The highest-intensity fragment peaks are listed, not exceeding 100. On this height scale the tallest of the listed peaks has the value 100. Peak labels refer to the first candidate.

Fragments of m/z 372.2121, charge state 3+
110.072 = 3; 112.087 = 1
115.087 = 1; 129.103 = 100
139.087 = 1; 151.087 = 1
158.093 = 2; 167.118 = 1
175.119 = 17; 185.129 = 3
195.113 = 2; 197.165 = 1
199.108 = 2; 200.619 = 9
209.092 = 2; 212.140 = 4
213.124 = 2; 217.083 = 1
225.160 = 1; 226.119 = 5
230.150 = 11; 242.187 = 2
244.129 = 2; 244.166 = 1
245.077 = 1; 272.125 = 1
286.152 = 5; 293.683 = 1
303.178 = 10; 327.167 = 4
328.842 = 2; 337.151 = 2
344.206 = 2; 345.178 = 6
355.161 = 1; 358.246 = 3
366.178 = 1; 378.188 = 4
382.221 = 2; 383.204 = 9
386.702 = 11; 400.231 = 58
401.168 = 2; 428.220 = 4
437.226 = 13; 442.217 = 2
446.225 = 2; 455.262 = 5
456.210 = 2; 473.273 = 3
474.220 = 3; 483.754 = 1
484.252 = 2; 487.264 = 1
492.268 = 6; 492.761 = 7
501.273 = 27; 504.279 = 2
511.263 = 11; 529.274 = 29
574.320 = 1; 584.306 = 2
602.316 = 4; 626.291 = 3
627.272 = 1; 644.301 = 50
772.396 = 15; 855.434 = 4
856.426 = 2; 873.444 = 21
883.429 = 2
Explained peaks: {"175.119": "y1", "303.178": "y2", "400.231": "y3", "200.619": "y3 2+", "529.274": "y4", "644.301": "y5", "772.396": "y6", "386.702": "y6 2+", "873.444": "y7", "437.226": "y7 2+", "501.273": "y8 2+", "242.187": "b2", "293.683": "b5 2+", "158.093": "y1-NH3", "286.152": "y2-NH3", "382.221": "y3-H2O", "383.204": "y3-NH3", "511.263": "y4-H2O", "626.291": "y5-H2O", "627.272": "y5-NH3", "378.188": "y6-NH3 2+", "855.434": "y7-H2O", "428.220": "y7-H2O 2+", "492.268": "y8-H2O 2+", "492.761": "y8-NH3 2+", "225.160": "b2-NH3", "212.140": "int. KT-H2O", "217.083": "int. DE-CO", "226.119": "int. PQ", "230.150": "int. KT", "244.129": "int. KD", "245.077": "int. DE", "327.167": "int. TKD-H2O", "337.151": "int. EPQ-H2O", "345.178": "int. TKD", "355.161": "int. EPQ", "358.246": "int. KTK", "473.273": "int. KTKD", "474.220": "int. TKDE", "112.087": "imm(R-NH3)"}
Matches:
1) LKTKDEPQR (prob. 99%)
Formula: C47H83N15O16
Share of listed intensity explained: 70%
Backbone bonds with an ion: 8 of 8
Stretches of unproven order: none

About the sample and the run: This one is from Homo sapiens. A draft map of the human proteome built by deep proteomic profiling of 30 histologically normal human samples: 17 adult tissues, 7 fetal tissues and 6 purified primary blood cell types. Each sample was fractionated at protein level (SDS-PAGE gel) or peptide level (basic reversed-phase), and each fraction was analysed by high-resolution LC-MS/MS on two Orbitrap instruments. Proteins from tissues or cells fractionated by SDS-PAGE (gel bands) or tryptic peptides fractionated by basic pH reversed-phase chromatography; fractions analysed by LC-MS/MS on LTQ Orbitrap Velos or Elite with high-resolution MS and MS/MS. The sample: clinical group: histologically normal; time: adult; material: spinal cord; extract: SDS-PAGE gel protein fractionation; method: gel fractionation, LTQ Orbitrap Elite; fraction: 20. The enzyme used for digestion was trypsin. Peptide fragmentation: HCD.